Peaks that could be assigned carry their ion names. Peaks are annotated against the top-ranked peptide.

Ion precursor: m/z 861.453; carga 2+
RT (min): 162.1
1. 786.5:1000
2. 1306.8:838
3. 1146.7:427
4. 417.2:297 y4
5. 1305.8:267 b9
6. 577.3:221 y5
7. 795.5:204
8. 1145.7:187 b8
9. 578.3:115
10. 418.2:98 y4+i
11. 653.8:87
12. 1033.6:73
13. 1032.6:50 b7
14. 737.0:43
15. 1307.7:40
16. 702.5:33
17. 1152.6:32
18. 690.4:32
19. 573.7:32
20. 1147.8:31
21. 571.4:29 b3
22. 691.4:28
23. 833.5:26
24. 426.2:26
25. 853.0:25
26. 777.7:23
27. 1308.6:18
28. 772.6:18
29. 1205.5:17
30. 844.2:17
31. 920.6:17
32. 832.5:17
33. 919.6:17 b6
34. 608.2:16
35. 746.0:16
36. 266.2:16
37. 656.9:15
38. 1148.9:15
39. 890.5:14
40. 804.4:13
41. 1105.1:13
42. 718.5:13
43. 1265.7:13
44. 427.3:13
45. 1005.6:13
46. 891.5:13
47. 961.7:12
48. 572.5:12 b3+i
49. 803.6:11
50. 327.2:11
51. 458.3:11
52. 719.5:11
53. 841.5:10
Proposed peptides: {"[TMT6plex]-EVIFNSLLC[Carbamidomethyl]PSVD": 0.99}
Mods: a TMT 6/10/11-plex tag on the N-terminus and carbamidomethylation on C9 | Calculated monoisotopic mass: 1720.8909 Da | Backbone bonds with an ion: 5 of 12 | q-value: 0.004 | Observed mass: 1720.891 Da | Residues the ladder does not order: E1-I3, F4-S6, P10-D13

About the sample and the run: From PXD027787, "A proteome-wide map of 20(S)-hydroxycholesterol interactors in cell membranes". The sample is from Mus musculus. Experimental condition: strain: NIH3T3; material: cell lysate; extract: biotinylated 20(S)-hydroxycholesterol probe pulldown; method: TMT6plex labelling, real-time search. The digest was prepared with trypsin. Fragmentation was done with CID. Fragment m/z values are accurate only to about 0.5.